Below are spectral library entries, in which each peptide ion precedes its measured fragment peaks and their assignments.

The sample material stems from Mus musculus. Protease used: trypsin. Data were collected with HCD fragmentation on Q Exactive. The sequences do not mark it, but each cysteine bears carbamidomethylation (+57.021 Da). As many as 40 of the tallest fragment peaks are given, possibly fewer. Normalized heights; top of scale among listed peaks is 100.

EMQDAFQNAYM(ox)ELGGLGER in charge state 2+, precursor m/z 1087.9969
175.119 | 54% y(1),
204.086 | 28%,
228.135 | 28% int LGG,
242.113 | 22%,
243.081 | 24% b(2)-H2O,
244.093 | 26% int QD,
315.129 | 24% int QDA,
329.144 | 61%,
361.183 | 59% y(3),
371.138 | 32% b(3)-H2O,
442.227 | 50%,
486.165 | 40% b(4)-H2O,
557.202 | 42% b(5)-H2O,
575.214 | 25% b(5),
588.312 | 100% y(6),
661.304 | 44%,
701.395 | 37% y(7),
725.407 | 29%,
830.438 | 39% y(8),
913.478 | 27% y(9)-CH4SO,
977.469 | 31% y(9),
978.449 | 22%,
998.484 | 23%,
1076.530 | 24%,
1140.533 | 44% y(10),
1157.521 | 56%,
1158.507 | 21%,
1211.571 | 54% y(11),
1261.610 | 37%,
1262.642 | 24%,
1325.611 | 62% y(12),
1331.646 | 23%,
1342.603 | 41%,
1343.587 | 21%,
1413.626 | 33%,
1414.638 | 48%,
1453.686 | 38% y(13),
1526.725 | 36%,
1527.708 | 40%,
1601.763 | 31%
Conf.: fairly confident